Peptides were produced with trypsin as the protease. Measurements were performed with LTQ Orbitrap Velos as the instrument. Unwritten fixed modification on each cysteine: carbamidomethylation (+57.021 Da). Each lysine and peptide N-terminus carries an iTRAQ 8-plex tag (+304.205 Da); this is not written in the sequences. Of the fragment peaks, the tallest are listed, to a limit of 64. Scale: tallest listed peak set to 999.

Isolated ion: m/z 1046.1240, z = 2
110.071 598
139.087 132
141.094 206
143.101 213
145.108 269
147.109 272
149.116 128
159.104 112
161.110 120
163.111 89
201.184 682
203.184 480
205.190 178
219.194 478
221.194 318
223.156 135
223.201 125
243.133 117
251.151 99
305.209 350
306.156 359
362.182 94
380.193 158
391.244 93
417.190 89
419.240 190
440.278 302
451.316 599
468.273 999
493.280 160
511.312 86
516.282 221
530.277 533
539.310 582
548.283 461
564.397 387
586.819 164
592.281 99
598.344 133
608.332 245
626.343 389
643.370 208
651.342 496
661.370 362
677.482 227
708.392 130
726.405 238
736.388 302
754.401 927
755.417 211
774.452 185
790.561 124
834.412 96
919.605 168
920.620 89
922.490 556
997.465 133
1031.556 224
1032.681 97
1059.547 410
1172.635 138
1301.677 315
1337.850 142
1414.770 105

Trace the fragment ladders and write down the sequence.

The 2+ precursor at m/z 1046.1240 corresponds to a neutral mass of 2090.233 Da.

Beginning at water plus a proton (19.018), read the y ions from the C-terminus:
y1 451.316: +432.298 = K(+304.21)
y2 564.397: +113.081 = L/I
y3 677.482: +113.085 = L/I
y4 790.561: +113.079 = L/I
y5 919.605: +129.044 = E
y6 1032.681: +113.076 = L/I
Delta (MH+ - last y): 1058.56 = a stretch of undetermined residues

b ladder (N-terminus first), start = proton (1.007):
b1 468.273: +467.266 = Y with the terminal +304.21
b2 539.310: +71.037 = A
b3 626.343: +87.033 = S
b4 754.401: +128.058 = Q
b6 922.490: +168.089 = a gap that fits A + P (order open)
b7 1059.547: +137.057 = H
b8 1172.635: +113.088 = L/I
b9 1301.677: +129.042 = E
b10 1414.770: +113.093 = L/I
The gap from the last b ion to the whole peptide (MH+, less water) is 658.46, which corresponds to a stretch of undetermined residues

Reading, N- to C-terminus: YASQ[168.089 Da]HLELLLK (unresolved stretches are given as masses). Mass does not tell L from I, so L stands for either.

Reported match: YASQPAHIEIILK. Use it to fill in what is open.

168.089: PA, 168.090 by calculation
Its calculated mass is 2090.235 Da, and the precursor gives 2090.233.

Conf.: 0.99
Fragment ions:
- 468.27: b1
- 754.40: b4
- 451.32: y1
- 110.07: immonium H
- 539.31: b2
- 922.49: b6
- 530.28: b7²⁺
- 651.34: b9²⁺
- 548.28: internal PAHIE
- 1059.55: b7
- 626.34: b3
- 564.40: y2
- 306.16: internal PAH
- 305.21: cleaved tag
- 1301.68: b9
- 736.39: b4-H2O
- 440.28: a1
- 608.33: b3-H2O
- 726.41: a4
- 677.48: y3
- 1031.56: a7
- 755.42: b11-H2O²⁺
- 419.24: internal PAHI
- 919.61: y5
- 586.82: b8²⁺
- 380.19: internal HIE
- 1337.85: y9
- 1172.64: b8
- 223.16: internal HI-CO
- 598.34: a3
- 790.56: y4
- 243.13: internal IE
- 1414.77: b10
- 251.15: internal HI
- 1032.68: y6
- 362.18: internal HIE-H2O
- 511.31: a2